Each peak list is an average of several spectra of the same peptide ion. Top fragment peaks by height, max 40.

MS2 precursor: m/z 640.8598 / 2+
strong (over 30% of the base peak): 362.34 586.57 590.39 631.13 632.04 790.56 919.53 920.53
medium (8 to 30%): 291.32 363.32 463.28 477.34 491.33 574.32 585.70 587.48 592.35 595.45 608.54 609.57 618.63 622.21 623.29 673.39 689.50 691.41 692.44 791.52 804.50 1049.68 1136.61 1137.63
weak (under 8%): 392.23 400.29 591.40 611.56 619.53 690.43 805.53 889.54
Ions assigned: {"y1": 291.32, "y2": 362.34, "y3": 477.34, "y4": 590.39, "y5": 689.50, "y6": 790.56, "y7": 889.54, "y8": 1049.68, "b2": 392.23, "b3": 491.33, "b4": 592.35, "b5": 691.41, "b6": 804.50, "b7": 919.53, "b4-H2O": 574.32, "b5-H2O": 673.39, "a3": 463.28, "precursor-H2O++": 632.04, "y2 iso1": 363.32, "y4 iso1": 591.40, "y5 iso1": 690.43, "b5 iso1": 692.44, "y6 iso1": 791.52, "b6 iso1": 805.53, "b7 iso1": 920.53}
Peptide call: [iTRAQ4plex]-SC[Carbamidomethyl]VTVIDAK[iTRAQ4plex] 99%
Modified residues: an iTRAQ 4-plex tag on the N-terminus, carbamidomethylation on C2 and an iTRAQ 4-plex tag on K9
Calculated monoisotopic mass: 1279.7050 Da
Explained intensity: 69%
Bonds covered: 8 of 8
Organism: Arabidopsis thaliana

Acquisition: The sample is from Arabidopsis thaliana. Fragmentation used: CID. MS2 resolution: low (0.5 m/z tolerance).